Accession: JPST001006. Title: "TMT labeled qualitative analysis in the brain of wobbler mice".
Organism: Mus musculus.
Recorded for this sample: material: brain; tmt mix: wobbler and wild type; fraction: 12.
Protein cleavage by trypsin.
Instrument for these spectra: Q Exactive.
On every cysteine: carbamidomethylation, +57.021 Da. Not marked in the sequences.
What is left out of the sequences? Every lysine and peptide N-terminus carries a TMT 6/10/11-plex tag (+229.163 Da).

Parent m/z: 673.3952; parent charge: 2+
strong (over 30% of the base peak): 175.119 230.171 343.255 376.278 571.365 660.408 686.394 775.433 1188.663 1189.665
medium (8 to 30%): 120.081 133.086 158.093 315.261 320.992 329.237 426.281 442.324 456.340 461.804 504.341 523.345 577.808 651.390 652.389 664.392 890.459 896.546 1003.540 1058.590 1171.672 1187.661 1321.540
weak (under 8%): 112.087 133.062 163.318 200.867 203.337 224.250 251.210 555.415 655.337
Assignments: y1 +R at 175.119, y6 at 660.408, y7 +D at 775.433, y8 +N[Deamidated] at 890.459, y9 +L at 1003.540, b1 +L at 343.255, b2 +L at 456.340, b3 +N[Deamidated] at 571.365, b4 +D at 686.394, b8 at 1058.590, b9 +L at 1171.672, y1-NH3 at 158.093, a1 at 315.261, prec-H2O++ at 664.392, immonium R-NH3 at 112.087, cleaved tag at 230.171
First choice: LLN[Deamidated]DISTALR
ID confidence: 99%
Modified residues: deamidation on N3
Molecular formula: C56[13C]4H105N14[15N]O19
Monoisotopic mass: 1344.7816 Da
Error: -4.2 ppm
Explained intensity: 59%
Cleavages seen: 6 of 9
Protein: Ras/Rap GTPase-activating protein SynGAP (Syngap1, F6SEU4)
Protein positions: 717-726
Taxon: Mus musculus
Order not fixed by the main ion series: I5-A8